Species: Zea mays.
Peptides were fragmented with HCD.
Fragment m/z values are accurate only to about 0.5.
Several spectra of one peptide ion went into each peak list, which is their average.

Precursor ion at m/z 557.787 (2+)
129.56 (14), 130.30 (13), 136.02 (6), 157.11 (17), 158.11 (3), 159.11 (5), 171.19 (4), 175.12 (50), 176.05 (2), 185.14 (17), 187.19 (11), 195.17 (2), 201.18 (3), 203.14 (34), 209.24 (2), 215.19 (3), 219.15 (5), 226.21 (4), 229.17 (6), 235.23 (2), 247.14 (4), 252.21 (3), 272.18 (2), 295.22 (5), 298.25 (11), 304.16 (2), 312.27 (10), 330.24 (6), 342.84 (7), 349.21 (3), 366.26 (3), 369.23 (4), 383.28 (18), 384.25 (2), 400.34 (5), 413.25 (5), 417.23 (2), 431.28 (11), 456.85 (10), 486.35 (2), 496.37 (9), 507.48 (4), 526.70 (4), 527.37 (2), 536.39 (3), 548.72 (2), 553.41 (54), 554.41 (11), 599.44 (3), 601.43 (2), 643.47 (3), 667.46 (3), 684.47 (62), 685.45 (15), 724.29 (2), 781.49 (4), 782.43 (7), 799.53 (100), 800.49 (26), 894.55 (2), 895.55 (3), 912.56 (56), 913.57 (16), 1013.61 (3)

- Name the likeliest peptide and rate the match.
  1) TTIDMGLAHR - high

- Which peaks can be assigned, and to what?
  - y7, 799.53
- y6, 684.47
- y8, 912.56
- y5, 553.41
- y1 or a2, 175.12
- b2, 203.14
- y7 M+1, 800.49
- y3, 383.28
- b2-H2O, 185.14
- y1-H2O, 157.11
- y8 M+1, 913.57
- y6 M+1, 685.45
- b4, 431.28
- y5 M+1, 554.41
- b3-H2O, 298.25
- y2, 312.27
- y8^2+, 456.85
- y4, 496.37
- y6^2+, 342.84
- y7-NH3, 782.43
- y7^2+, 400.34
- y2-NH3, 295.22
- b4-H2O, 413.25
- y7-H2O, 781.49
- y9^2+, 507.48
- y6-NH3, 667.46
- y9, 1013.61
- y5-NH3, 536.39
- y3-NH3, 366.26
- y8-NH3, 895.55
- y3 M+1, 384.25
- y8-H2O, 894.55
- b6-H2O, 601.43

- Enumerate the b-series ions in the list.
  b2 and b4.